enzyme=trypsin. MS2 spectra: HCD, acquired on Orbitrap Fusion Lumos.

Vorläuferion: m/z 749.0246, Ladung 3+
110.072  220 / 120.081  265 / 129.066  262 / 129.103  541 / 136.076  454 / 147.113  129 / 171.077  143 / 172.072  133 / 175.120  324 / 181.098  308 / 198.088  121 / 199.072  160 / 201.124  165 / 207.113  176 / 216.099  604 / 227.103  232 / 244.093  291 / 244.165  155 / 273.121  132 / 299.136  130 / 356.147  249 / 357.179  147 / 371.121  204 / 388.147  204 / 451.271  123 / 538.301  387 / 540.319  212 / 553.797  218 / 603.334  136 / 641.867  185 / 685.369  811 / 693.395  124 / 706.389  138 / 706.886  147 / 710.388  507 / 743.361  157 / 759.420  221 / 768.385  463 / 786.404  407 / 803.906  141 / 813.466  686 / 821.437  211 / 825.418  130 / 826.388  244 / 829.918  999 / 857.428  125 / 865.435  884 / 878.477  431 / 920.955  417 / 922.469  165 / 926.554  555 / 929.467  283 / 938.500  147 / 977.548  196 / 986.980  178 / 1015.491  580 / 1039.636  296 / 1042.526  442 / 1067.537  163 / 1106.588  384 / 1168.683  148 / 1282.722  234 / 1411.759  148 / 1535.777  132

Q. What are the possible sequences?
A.
1. TNGDQASC[+57.0215]ENELLKFSYIR, probability 99%

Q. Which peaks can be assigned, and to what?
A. 175.12 = y1+ +R, 451.27 = y3+ +YI, 538.30 = y4+ +S, 685.37 = y5+ +F, 813.47 = y6+ +K, 926.55 = y7+ +L, 1039.64 = y8+ +L, 1168.68 = y9+ +E, 1282.72 = y10+ +N, 641.87 = y10++, 1411.76 = y11+ +E, 706.39 = y11++, 786.40 = y12++ +C[+57.0215], 829.92 = y13++ +S, 865.44 = y14++ +A, 929.47 = y15++ +Q, 986.98 = y16++ +D, 1015.49 = y17++ +G, 216.10 = b2+ +TN, 273.12 = b3+ +G, 388.15 = b4+ +D, 920.96 = y15-NH3++, 198.09 = b2-H2O+, 199.07 = b2-NH3+, 371.12 = b4-NH3+, 172.07 = int(NG), 244.09 = int(DQ), 357.18 = int(NEL), 120.08 = F immonium, 136.08 = Y immonium, 706.89 = y11++ 13C